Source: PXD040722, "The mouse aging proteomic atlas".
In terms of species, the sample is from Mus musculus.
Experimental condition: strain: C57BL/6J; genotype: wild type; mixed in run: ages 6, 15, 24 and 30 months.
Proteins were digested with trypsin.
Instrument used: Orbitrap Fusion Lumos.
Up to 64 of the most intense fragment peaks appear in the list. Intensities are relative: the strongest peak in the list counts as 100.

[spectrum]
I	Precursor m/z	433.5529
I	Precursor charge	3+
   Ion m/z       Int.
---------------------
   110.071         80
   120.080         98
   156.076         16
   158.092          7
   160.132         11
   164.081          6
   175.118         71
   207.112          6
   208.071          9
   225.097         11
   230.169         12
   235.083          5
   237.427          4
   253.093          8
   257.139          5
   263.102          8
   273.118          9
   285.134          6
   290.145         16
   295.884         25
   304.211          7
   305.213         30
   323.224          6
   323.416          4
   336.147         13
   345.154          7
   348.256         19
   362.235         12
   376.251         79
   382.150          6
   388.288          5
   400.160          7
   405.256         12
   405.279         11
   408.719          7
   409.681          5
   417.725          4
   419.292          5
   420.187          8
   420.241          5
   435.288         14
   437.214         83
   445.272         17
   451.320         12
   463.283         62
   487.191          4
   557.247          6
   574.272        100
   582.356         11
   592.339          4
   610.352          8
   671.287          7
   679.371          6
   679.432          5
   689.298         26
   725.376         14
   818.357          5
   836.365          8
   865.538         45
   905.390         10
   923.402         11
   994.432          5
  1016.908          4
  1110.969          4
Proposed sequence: [+304.2071]-ASFN[+0.9840]HFDR
Assignment confidence: almost certain, 99%
Mods: a TMTpro tag on the N-terminus and deamidation on N4
Intensity explained: 77%
Bond coverage: 7 of 7
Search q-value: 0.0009
Neutral mass: 1297.637 Da
Interpreted peaks: 175.118 -> y1 | 290.145 -> y2 | 437.214 -> y3 | 574.272 -> y4 | 689.298 -> y5 | 345.154 -> y5 2+ | 836.365 -> y6 | 923.402 -> y7 | 376.251 -> b1 | 463.283 -> b2 | 610.352 -> b3 | 725.376 -> b4 | 158.092 -> y1-NH3 | 273.118 -> y2-NH3 | 420.187 -> y3-NH3 | 557.247 -> y4-NH3 | 671.287 -> y5-H2O | 336.147 -> y5-H2O 2+ | 818.357 -> y6-H2O | 409.681 -> y6-H2O 2+ | 905.390 -> y7-H2O | 445.272 -> b2-H2O | 592.339 -> b3-H2O | 348.256 -> a1 | 435.288 -> a2 | 582.356 -> a3 | 225.097 -> internal N[+0.9840]H-CO | 253.093 -> internal N[+0.9840]H | 257.139 -> internal HF-CO | 263.102 -> internal FN[+0.9840] | 285.134 -> internal HF | 400.160 -> internal FN[+0.9840]H | 487.191 -> internal SFN[+0.9840]H | 110.071 -> imm. H | 120.080 -> imm. F | 305.213 -> cleaved tag